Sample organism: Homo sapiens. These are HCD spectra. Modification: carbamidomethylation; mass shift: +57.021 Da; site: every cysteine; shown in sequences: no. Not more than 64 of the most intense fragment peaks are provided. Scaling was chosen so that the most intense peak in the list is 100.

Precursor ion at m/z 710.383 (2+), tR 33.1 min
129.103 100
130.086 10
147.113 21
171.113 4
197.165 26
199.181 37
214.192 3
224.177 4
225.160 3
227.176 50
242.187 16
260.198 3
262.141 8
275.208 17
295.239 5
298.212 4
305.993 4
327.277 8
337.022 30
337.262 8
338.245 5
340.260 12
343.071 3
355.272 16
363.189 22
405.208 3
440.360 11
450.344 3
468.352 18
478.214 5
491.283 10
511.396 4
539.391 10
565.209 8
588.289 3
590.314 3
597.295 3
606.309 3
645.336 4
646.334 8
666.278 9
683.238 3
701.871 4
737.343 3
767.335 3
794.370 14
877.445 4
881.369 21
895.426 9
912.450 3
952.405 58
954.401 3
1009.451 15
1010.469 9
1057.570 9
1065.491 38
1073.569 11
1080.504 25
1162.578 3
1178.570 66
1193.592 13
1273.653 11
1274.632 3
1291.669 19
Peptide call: KILIANTGMDTDK
Assignment confidence: 0.99
Modified residues: none; Calculated monoisotopic mass: 1418.7439 Da; Share of listed intensity explained: 72%; Bonds covered: 11 of 12; Protein match: T-complex protein 1 subunit beta (CCT2, P78371); Protein positions: 236-248; Species: Homo sapiens
Matched peaks:
129.103 100 y1-H2O
130.086 10 y1-NH3
147.113 21 y1
171.113 4 ?
197.165 26 ?
199.181 37 internal IL-CO
214.192 3 a2
224.177 4 b2-H2O
225.160 3 b2-NH3
227.176 50 internal IL
242.187 16 b2
260.198 3 ?
262.141 8 y2
275.208 17 ?
295.239 5 ?
298.212 4 internal LIA
305.993 4 ?
327.277 8 a3
337.022 30 ?
337.262 8 b3-H2O
338.245 5 b3-NH3
340.260 12 internal ILI
343.071 3 ?
355.272 16 b3
363.189 22 y3
405.208 3 ?
440.360 11 a4
450.344 3 b4-H2O
468.352 18 b4
478.214 5 y4
491.283 10 ?
511.396 4 a5
539.391 10 b5
565.209 8 ?
588.289 3 ?
590.314 3 ?
597.295 3 ?
606.309 3 ?
645.336 4 ?
646.334 8 y12²⁺
666.278 9 y6
683.238 3 ?
701.871 4 p-NH3²⁺
737.343 3 ?
767.335 3 y7
794.370 14 ?
877.445 4 ?
881.369 21 y8
895.426 9 ?
912.450 3 ?
952.405 58 y9
954.401 3 ?
1009.451 15 ?
1010.469 9 ?
1057.570 9 b10
1065.491 38 y10
1073.569 11 ?
1080.504 25 ?
1162.578 3 ?
1178.570 66 y11
1193.592 13 ?
1273.653 11 b12
1274.632 3 y12-NH3
1291.669 19 y12